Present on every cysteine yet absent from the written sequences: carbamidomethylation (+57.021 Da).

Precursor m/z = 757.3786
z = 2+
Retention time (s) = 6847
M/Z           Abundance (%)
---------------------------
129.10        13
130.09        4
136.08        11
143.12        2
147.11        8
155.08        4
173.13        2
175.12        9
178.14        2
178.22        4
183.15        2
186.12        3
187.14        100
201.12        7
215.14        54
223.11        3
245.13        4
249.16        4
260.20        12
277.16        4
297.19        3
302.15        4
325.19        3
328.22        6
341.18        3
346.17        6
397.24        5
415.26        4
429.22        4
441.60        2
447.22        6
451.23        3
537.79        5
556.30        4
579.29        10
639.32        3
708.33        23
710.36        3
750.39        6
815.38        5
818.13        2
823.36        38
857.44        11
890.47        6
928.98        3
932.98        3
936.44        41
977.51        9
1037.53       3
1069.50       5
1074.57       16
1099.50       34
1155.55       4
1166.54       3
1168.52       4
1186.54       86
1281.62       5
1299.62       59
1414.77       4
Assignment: TIISYIDEQFER (near certain, 99%)
Calculated mass: 1512.7460 Da
Precursor error: -2.2 ppm
Matched intensity: 73%
From protein: Septin-2 (SEPTIN2, Q15019)
Location: 117-128
Organism: Homo sapiens
Precursor neutral mass: 1512.743 Da
Residues whose order the peaks leave open: T1-I2, F10-E11
Assigned peaks:
immonium Y	136.08
int(IS-CO)	173.13
y1	175.12
a2	187.14
int(IS)	201.12
b2	215.14
int(YI-CO)	249.16
int(YI)	277.16
b3	328.22
b4-H2O	397.24
b4	415.26
y3	451.23
y4	579.29
y5	708.33
y6	823.36
y7	936.44
y8	1099.50
y9-H2O	1168.52
y9	1186.54
y10-H2O	1281.62
y10	1299.62

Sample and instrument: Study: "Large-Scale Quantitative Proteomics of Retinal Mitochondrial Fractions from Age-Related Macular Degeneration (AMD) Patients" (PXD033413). Sample from Homo sapiens. Sample conditions: material: retinal pigment epithelium, organelle-enriched fraction; clinical group: early AMD (Minnesota Grading System stage 2). Protease: trypsin. Mass spectrometer: Orbitrap Fusion Lumos.